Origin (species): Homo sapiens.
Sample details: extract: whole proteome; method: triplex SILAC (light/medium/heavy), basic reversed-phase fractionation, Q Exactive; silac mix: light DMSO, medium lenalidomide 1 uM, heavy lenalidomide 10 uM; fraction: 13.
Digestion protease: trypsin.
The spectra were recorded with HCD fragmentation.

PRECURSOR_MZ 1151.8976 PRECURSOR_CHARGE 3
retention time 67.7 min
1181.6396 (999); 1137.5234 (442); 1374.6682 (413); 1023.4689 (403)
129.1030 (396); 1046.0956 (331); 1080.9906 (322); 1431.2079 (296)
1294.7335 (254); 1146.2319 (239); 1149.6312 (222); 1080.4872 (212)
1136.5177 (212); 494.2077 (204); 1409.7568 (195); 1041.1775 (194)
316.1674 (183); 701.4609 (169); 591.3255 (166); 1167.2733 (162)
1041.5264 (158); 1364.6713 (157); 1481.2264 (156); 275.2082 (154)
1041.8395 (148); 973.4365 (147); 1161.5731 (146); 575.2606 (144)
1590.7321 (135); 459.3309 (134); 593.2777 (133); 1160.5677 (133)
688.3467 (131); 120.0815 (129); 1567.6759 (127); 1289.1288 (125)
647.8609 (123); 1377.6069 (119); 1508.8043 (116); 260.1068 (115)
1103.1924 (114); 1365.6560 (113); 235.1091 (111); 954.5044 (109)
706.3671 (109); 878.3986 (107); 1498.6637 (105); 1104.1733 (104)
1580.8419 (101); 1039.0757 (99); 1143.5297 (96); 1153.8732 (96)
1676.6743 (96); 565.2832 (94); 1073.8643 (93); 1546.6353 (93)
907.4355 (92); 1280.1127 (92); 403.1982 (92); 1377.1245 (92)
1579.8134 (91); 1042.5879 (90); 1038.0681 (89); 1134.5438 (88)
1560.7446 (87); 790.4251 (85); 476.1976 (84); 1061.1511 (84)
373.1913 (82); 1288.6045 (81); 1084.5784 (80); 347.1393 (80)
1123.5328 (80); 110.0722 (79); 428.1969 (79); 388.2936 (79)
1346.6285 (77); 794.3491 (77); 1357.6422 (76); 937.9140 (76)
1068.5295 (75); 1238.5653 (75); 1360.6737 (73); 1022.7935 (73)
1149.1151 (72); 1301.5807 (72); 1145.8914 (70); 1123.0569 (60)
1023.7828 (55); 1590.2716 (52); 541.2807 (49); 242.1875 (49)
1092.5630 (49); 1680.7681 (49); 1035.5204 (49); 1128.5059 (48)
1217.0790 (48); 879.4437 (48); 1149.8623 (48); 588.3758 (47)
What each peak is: 1181.6396 [y10] | 1374.6682 [y24++] | 129.1030 [y1-H2O] | 1080.9906 [b19++ iso1] | 1431.2079 [y25++] | 1294.7335 [y11] | 1146.2319 [precursor-NH3+++] | 1080.4872 [b19++] | 494.2077 [b4] | 1409.7568 [y12] | 316.1674 [b3-H2O] | 701.4609 [y6] | 591.3255 [y10++] | 275.2082 [y2] | 973.4365 [b17++] | 575.2606 [b5-H2O] | 459.3309 [y4] | 593.2777 [b5] | 1160.5677 [y20++] | 688.3467 [b6-H2O] | 120.0815 [immonium F] | 647.8609 [y11++] | 1508.8043 [y13] | 260.1068 [int VC(cam)] | 1365.6560 [y24-H2O++] | 235.1091 [b2] | 954.5044 [y17++] | 706.3671 [b6] | 878.3986 [b8] | 565.2832 [a5] | 1073.8643 [y28+++] | 1546.6353 [b13] | 1280.1127 [y22-NH3++] | 1377.1245 [b24++] | 1134.5438 [b10] | 1560.7446 [y27++] | 790.4251 [y14++] | 476.1976 [b4-H2O] | 373.1913 [int C(cam)VL] | 1084.5784 [y9] | 347.1393 [int SVC(cam)] | 110.0722 [immonium H] | 388.2936 [y3] | 937.9140 [b16++] | 1145.8914 [precursor-H2O+++] | 242.1875 [int LK] | 1128.5059 [b20-NH3++] | 588.3758 [y5]
Assignment: FSVC(cam)VLGDQQHC(cam)DEAKAVDIPHMDIEALKK, probability 99%
Modifications: carbamidomethylation on C4 and carbamidomethylation on C12
Chemical formula: C148H237N41O48S3
Precursor mass error: +5.3 ppm
Share of listed intensity explained: 56%
Bonds covered: 19 of 29
Taxon: Homo sapiens